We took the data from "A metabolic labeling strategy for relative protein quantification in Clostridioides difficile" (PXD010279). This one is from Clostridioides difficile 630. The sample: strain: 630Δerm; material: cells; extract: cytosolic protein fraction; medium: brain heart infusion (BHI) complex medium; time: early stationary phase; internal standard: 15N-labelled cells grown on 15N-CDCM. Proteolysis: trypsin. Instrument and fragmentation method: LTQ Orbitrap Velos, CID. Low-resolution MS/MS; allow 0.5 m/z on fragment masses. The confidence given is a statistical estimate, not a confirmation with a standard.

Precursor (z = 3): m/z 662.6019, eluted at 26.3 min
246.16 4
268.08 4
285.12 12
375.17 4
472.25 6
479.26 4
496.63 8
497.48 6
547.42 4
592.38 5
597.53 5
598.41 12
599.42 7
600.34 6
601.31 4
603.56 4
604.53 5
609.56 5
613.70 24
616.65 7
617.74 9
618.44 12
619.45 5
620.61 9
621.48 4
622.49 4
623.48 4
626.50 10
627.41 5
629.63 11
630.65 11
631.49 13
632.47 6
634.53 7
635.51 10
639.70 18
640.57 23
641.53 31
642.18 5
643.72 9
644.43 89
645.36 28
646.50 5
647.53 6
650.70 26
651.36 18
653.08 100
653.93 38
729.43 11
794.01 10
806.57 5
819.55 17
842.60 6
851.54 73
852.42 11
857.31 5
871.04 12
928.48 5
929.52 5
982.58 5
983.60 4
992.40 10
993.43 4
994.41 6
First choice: FHDEAEQHPEM(+15.99)EDEAR (very high)
Elemental formula: C81H116N24O33S
Calculated mass: 1984.7857 Da
Error: -0.9 ppm
Intensity explained: 24%
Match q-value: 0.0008
Neutral mass: 1984.784 Da
Residues the ladder does not order: E4-E6, P9-D13, A15-R16
Fragment matches:
y2 246.16
b2 285.12
y3 375.17
y4-H2O 472.25
y8^2 496.63
y15^3 613.70
y10^2 629.63
y12^2 or b6 729.43
y13^2 794.01
y14^2 851.54
b7 857.31
b14^2 871.04
y8 992.40
y8 iso1 993.43
b8 994.41